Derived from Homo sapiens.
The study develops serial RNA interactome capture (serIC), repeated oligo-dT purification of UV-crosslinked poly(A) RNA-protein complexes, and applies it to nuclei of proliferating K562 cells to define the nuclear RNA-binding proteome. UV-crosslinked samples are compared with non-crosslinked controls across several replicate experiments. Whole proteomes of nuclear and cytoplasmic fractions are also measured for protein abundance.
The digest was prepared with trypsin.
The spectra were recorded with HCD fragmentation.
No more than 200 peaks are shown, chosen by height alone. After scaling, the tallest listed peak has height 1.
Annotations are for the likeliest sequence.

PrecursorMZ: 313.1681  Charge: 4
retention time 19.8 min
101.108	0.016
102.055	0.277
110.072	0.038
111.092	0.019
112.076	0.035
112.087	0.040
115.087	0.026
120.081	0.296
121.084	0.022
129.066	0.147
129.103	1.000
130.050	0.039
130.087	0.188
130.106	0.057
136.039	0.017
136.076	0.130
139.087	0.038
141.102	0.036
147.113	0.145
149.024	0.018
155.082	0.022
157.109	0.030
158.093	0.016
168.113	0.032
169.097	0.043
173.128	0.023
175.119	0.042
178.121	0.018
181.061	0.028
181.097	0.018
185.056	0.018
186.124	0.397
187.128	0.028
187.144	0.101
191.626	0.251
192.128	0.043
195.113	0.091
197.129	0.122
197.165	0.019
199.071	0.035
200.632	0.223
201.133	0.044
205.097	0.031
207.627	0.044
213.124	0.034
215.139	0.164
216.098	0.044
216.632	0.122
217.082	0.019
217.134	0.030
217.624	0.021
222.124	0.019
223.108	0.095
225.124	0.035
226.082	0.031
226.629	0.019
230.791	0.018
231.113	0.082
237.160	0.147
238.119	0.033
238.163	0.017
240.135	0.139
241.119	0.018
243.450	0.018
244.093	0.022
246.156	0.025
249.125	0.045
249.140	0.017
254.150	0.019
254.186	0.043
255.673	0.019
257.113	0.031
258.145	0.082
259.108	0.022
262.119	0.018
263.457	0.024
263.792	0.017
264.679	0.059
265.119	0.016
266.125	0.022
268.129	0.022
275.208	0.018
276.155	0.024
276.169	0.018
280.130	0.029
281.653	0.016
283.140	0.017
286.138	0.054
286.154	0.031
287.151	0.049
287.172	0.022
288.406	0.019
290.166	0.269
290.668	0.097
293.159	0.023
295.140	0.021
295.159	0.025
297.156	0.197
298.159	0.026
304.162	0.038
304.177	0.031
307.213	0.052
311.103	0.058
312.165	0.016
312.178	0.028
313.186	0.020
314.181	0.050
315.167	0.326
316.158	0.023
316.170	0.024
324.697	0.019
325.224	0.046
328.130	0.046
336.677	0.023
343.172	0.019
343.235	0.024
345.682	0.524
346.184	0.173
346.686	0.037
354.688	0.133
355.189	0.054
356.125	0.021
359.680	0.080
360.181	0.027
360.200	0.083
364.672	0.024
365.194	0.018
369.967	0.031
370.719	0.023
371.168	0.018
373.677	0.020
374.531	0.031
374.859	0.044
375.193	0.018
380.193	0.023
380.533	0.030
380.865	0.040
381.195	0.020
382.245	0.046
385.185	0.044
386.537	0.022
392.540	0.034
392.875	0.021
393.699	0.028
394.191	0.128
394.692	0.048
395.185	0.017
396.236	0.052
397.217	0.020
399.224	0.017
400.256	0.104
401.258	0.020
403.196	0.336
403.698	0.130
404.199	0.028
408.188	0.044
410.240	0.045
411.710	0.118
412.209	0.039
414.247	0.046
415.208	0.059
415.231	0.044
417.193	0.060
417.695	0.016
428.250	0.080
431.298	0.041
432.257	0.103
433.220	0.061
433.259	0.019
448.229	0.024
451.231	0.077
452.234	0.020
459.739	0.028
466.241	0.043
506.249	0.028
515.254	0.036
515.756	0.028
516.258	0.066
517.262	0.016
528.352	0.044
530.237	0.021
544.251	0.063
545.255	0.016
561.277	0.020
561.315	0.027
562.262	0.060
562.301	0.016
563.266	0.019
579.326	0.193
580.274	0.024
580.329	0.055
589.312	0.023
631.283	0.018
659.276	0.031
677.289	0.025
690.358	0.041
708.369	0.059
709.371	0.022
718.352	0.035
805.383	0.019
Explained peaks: y1 +K = 147.113 | y2 +E = 276.155 | y3 +R = 432.257 | y3²⁺ = 216.632 | y4 +F = 579.326 | y4²⁺ = 290.166 | y5 +E = 708.369 | y5²⁺ = 354.688 | y6²⁺ +N = 411.710 | b2 +GK = 186.124 | b3 +E = 315.167 | b4 +L = 428.250 | y1-H2O = 129.103 | y1-NH3 = 130.087 | y2-H2O = 258.145 | y3-H2O = 414.247 | y3-NH3 = 415.231 | y3-H2O²⁺ = 207.627 | y4-H2O = 561.315 | y4-NH3 = 562.301 | y4-NH3²⁺ = 281.653 | y5-H2O = 690.358 | y5-H2O²⁺ = 345.682 | y6-NH3 = 805.383 | y6-NH3²⁺ = 403.196 | y7-NH3²⁺ = 459.739 | b2-H2O = 168.113 | b2-NH3 = 169.097 | b3-H2O = 297.156 | b4-H2O = 410.240 | a3 = 287.172 | a4 = 400.256 | internal-NE-CO = 216.098 | internal-NE-H2O = 226.082 | internal-NE = 244.093 | internal-FR = 304.177 | internal-EFR-H2O = 415.208 | internal-EFR = 433.220 | internal-EFRE = 562.262 | imm(K) = 101.108 | imm(E) = 102.055 | imm(R-NH3) = 112.087 | imm(F) = 120.081 | imm(F) 13C = 121.084 | y1-H2O 13C = 130.106 | b2 13C = 187.128 | y3²⁺ 13C = 217.134 | y4²⁺ 13C = 290.668 | b3-H2O 13C = 298.159 | b3 13C = 316.170 | y5-H2O²⁺ 13C = 346.184 | y5-H2O²⁺ 13C2 = 346.686 | y5²⁺ 13C = 355.189 | a4 13C = 401.258 | y6-NH3²⁺ 13C = 403.698 | y6-NH3²⁺ 13C2 = 404.199 | y6²⁺ 13C = 412.209 | y3 13C = 433.259 | internal-EFRE 13C = 563.266 | y4 13C = 580.329 | y5 13C = 709.371
Peptide: GKELNEFREK
Confidence in the match: high
PTMs: none | Monoisotopic mass: 1248.6463 Da | Error: -2.4 ppm | Matched intensity: 54% | Protein's organism: Homo sapiens | Order taken from the database: G1-K2